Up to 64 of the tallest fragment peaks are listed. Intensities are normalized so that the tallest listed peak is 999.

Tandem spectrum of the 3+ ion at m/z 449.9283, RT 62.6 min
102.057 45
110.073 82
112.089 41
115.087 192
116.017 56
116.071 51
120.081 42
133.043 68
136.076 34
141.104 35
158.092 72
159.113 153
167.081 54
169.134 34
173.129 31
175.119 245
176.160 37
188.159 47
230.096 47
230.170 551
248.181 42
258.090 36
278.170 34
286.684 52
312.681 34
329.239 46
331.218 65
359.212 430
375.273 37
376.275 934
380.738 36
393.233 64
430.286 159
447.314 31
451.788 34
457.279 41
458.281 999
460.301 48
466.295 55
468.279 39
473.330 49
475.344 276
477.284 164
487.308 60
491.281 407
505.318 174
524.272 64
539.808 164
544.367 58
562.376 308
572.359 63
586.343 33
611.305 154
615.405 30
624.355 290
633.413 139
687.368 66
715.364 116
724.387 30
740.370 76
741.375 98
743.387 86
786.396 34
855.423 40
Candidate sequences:
1. (tmt)-EVPC(cam)ASVK(tmt) (almost certain)
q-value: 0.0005; Neutral mass: 1346.763 Da
Peak assignments:
- 458.281: b2
- 376.275: y1
- 230.170: tag ion
- 359.212: b1
- 562.376: y3
- 475.344: y2
- 430.286: a2
- 633.413: y4
- 715.364: b4
- 133.043: C(cam) immonium
- 687.368: a4
- 331.218: a1
- 544.367: y3-H2O
- 230.096: int(PC(cam)-CO)
- 855.423: b6-H2O
- 258.090: int(PC(cam))
- 786.396: b5
- 615.405: y4-H2O

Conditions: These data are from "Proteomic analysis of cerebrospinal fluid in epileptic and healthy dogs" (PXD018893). Organism: Canis lupus familiaris. Digestion of the proteins employed trypsin. The experiment used Q Exactive Plus as its mass spectrometer.